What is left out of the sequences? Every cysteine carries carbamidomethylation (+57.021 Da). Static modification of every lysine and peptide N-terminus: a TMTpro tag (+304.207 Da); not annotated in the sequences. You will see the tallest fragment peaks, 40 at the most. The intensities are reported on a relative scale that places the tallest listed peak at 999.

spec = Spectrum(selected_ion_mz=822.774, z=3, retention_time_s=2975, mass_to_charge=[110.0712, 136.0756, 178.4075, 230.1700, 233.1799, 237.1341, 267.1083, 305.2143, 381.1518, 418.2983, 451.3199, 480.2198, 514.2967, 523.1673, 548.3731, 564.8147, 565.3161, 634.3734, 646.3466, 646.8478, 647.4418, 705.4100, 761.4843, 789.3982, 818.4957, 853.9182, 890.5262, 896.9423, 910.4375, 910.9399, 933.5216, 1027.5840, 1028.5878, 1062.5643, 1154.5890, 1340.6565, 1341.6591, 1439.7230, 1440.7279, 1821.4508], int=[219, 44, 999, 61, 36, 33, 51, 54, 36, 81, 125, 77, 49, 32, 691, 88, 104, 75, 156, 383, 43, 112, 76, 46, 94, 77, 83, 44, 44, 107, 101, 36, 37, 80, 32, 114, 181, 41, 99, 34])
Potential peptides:
* LTDAIDEYDVHENVPK | 99%
Modifications: only the fixed ones; Bond coverage: 13 of 15; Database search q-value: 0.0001; Protein: Spatacsin (SPG11, Q96JI7); Location: 661-676; Protein's organism: Homo sapiens; Precursor neutral mass: 2465.300 Da; Order not shown by the fragments: T2-D3, Y8-D9
Fragment matches:
451.3199 y1
548.3731 y2
647.4418 y3
761.4843 y4
890.5262 y5
1027.5840 y6
514.2967 y6++
418.2983 b1
634.3734 b3
705.4100 b4
818.4957 b5
933.5216 b6
1062.5643 b7
1340.6565 b9
1439.7230 b10
910.4375 b13++
237.1341 int VH
267.1083 int HE
381.1518 int HEN
480.2198 int VHEN
523.1673 int DEYD
110.0712 Imm-H
136.0756 Imm-Y
305.2143 intact tag
1028.5878 y6 M+1
1341.6591 b9 M+1

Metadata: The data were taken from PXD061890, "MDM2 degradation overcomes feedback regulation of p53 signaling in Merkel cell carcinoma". Origin (species): Homo sapiens. The protease used was trypsin. Instrument: Orbitrap Fusion Lumos; fragmentation: HCD.